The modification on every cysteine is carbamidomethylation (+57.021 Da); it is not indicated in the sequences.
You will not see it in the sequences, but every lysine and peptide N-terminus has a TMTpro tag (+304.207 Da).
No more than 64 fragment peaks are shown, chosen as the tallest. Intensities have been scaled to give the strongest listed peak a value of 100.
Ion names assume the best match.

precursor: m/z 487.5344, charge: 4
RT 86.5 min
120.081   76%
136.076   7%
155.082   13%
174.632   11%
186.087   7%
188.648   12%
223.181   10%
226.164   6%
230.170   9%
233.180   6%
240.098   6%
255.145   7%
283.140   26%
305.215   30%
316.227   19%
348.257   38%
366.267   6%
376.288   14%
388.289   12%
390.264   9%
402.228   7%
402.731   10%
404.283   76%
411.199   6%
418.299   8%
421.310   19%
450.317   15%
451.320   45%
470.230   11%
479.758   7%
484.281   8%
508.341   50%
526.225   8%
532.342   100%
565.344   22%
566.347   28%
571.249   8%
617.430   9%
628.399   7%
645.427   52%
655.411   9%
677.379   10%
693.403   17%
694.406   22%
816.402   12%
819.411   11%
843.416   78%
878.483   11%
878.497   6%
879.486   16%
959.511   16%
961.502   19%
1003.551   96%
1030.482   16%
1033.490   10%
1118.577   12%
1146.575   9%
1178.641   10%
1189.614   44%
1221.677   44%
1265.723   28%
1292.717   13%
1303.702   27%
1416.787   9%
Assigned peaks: {"451.320": "y1+", "226.164": "y1++", "508.341": "y2+", "655.411": "y3+", "1118.577": "y8+", "1189.614": "y9+", "404.283": "b1+", "532.342": "b2+", "645.427": "b3+", "1221.677": "b9+", "1292.717": "b10+", "628.399": "b3-NH3+", "376.288": "a1+", "617.430": "a3+", "120.081": "imm(F)", "305.215": "tag ion"}
Best hit: VQLLADPTGAFGK and a sodium ion in place of a proton (+21.982 Da), position not fixed by the fragments (prob. 90%)
Protein: Peroxiredoxin-5, mitochondrial (Prdx5, Q9R063)
Location: 146-158

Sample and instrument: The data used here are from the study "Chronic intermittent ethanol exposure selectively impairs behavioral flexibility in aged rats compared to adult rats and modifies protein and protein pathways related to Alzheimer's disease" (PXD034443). The sample comes from Rattus norvegicus. The sample: material: hippocampus; time: aged (70 weeks old at start); tmt mix: ethanol gavage and water gavage rats; fraction: 5. The proteins were cleaved with trypsin. MS/MS acquired on Q Exactive HF.